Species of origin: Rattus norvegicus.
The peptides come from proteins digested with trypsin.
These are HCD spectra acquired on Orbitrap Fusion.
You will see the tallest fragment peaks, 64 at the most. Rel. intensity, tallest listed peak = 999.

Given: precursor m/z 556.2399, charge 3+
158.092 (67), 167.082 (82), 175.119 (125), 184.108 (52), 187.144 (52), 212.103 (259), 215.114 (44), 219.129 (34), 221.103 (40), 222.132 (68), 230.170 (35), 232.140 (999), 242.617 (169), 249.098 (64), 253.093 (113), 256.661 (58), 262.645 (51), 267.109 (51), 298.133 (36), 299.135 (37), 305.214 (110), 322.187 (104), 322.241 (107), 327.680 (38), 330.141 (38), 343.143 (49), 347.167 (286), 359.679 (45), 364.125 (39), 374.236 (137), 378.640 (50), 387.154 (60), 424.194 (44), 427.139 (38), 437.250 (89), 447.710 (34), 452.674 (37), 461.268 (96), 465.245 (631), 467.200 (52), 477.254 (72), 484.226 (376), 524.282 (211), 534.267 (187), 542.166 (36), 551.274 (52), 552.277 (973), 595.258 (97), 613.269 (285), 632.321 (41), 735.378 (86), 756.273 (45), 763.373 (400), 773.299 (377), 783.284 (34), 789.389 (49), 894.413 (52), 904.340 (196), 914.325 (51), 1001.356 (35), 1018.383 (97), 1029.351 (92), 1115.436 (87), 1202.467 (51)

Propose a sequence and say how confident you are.
[TMTpro]-C[Carbamidomethyl]SPNMC[Carbamidomethyl]EHDGR 99%

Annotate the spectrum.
[(158.092, "y1-NH3"), (175.119, "y1"), (184.108, "int. PN-CO"), (212.103, "int. PN"), (215.114, "y2-NH3"), (232.140, "y2"), (242.617, "y4²⁺"), (249.098, "int. EH-H2O"), (253.093, "int. HD"), (267.109, "int. EH"), (298.133, "y5-H2O²⁺"), (299.135, "int. SPN"), (305.214, "whole tag"), (330.141, "y3-NH3"), (343.143, "int. PNM"), (347.167, "y3"), (378.640, "y6-NH3²⁺"), (387.154, "y6²⁺"), (427.139, "int. C[Carbamidomethyl]EH"), (437.250, "a1"), (452.674, "y7²⁺"), (465.245, "b1"), (467.200, "y4-NH3"), (484.226, "y4"), (524.282, "a2"), (534.267, "b2-H2O"), (542.166, "int. C[Carbamidomethyl]EHD"), (552.277, "b2"), (595.258, "y5-H2O"), (613.269, "y5"), (735.378, "a4"), (756.273, "y6-NH3"), (763.373, "b4"), (773.299, "y6"), (894.413, "b5"), (904.340, "y7"), (1001.356, "y8-NH3"), (1018.383, "y8"), (1115.436, "y9"), (1202.467, "y10")]

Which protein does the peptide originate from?
Contactin-associated protein 1 (Cntnap1, P97846), residues 545 to 555.